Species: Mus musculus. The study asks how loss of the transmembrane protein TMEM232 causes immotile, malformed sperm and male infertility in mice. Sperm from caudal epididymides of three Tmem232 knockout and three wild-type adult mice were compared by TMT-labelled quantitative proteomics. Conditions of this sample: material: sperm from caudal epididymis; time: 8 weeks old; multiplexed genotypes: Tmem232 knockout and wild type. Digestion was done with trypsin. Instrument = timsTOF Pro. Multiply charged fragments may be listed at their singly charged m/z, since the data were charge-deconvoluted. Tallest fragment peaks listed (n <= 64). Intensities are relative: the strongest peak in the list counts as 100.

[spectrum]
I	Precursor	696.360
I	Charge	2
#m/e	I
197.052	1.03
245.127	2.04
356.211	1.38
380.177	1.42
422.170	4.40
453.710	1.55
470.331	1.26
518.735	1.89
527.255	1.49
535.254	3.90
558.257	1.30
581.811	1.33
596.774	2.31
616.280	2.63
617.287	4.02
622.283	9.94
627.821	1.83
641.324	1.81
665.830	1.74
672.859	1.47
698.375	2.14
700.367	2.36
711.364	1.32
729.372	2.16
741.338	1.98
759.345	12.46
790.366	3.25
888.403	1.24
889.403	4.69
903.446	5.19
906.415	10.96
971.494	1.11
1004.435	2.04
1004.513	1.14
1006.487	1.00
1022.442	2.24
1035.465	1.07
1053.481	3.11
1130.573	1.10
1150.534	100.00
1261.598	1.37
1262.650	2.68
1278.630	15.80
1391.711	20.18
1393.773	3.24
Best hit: IKPFFHSLC(+57.02)DK
Match confidence: very high, 99%
Formula: C65H98N16O16S
Theoretical neutral mass: 1390.7067 Da
Bonds covered: 9 of 10
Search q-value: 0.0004
From protein: Thioredoxin (Txn, P10639)
Termini: one end was not made by the enzyme
Order taken from the database: D10-K11
Labelled peaks: 422.170 y3+, 535.254 y4+, 622.283 y5+, 759.345 y6+, 380.177 y6++, 906.415 y7+, 453.710 y7++, 1053.481 y8+, 1150.534 y9+, 1278.630 y10+, 1130.573 b9+, 741.338 y6-H2O+, 888.403 y7-H2O+, 1035.465 y8-H2O+, 518.735 y8-NH3++, 1261.598 y10-NH3+, 1391.711 precursor+, 245.127 internal PF, 729.372 internal PFFHSL